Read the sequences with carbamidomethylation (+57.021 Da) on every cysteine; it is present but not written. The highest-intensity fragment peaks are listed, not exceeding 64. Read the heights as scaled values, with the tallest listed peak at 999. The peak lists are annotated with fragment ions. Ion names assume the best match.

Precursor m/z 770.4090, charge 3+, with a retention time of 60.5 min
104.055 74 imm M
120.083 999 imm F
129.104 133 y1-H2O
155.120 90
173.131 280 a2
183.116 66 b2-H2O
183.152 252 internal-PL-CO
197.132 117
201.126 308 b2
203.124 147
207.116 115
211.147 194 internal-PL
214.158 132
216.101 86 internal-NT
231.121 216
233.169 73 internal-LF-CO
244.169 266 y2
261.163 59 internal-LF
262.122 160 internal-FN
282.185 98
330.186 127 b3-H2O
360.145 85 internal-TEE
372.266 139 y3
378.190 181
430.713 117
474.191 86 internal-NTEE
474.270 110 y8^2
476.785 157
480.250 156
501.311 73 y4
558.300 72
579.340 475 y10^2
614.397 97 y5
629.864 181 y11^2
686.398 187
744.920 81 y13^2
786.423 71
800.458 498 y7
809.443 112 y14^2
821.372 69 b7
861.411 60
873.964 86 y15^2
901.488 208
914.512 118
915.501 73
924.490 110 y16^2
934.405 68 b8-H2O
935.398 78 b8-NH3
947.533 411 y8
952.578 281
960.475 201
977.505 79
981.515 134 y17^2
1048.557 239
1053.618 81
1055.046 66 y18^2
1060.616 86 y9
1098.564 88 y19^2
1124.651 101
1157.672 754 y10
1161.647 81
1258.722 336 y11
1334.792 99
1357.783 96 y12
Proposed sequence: LSFNTEEMVTPLFGELEKPK (99%)
Mods: none
Molecular formula: C105H165N23O33S
Theoretical neutral mass: 2308.1661 Da
Intensity explained: 68%
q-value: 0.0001
Species: Brochothrix thermosphacta
Order not shown by the fragments: G14-E15, P19-K20
Likely interfering peptide: VMFLFTNPTDVVR [z=2] - 231.121 b2; 378.190 b3; 686.398 y6; 901.488 y8; 1048.557 y9; 1161.647 y10

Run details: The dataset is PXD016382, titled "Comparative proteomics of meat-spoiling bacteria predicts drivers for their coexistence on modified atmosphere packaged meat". Proteins were digested with trypsin. The spectra come from Q Exactive HF-X, and fragmentation was by HCD.